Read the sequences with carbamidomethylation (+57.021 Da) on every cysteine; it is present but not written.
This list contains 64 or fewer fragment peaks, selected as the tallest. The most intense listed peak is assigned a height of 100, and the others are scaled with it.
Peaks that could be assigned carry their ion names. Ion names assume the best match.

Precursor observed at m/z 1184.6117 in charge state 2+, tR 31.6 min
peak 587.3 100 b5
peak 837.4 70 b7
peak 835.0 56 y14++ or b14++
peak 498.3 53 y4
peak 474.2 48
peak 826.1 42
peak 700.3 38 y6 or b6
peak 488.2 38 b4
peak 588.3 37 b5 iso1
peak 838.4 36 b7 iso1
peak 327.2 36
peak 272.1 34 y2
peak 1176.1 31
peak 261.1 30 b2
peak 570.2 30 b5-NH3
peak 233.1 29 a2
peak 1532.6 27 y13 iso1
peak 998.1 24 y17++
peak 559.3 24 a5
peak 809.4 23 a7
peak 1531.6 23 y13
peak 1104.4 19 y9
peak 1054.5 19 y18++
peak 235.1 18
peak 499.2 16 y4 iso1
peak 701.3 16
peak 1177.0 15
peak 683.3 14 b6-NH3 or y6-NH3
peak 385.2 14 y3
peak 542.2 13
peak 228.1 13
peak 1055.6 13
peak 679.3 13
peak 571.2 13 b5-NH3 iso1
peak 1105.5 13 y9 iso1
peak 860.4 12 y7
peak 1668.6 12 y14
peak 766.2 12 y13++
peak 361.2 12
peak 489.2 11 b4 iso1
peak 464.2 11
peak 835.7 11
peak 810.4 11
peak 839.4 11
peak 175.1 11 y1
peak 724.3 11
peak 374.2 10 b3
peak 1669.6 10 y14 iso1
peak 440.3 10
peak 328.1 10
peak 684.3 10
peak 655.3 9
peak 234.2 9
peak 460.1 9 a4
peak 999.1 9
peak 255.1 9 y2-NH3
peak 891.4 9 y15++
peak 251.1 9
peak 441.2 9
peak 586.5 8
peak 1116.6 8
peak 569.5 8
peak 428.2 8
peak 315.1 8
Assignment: FIINVIHPTNDMLCSDIIPR (99%)
Elemental formula: C105H170N28O30S2; Monoisotopic mass: 2367.2079 Da; Bond coverage: 12 of 19; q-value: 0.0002; Source protein: Integrator complex subunit 3 (IntS3, Q7PLS8); Species: Drosophila melanogaster

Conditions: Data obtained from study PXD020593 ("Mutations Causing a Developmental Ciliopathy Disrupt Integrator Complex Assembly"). Species listed for the study: Drosophila melanogaster and Homo sapiens. Proteins were digested with trypsin. Data acquired on Orbitrap Fusion. Fragment m/z values are accurate only to about 0.5.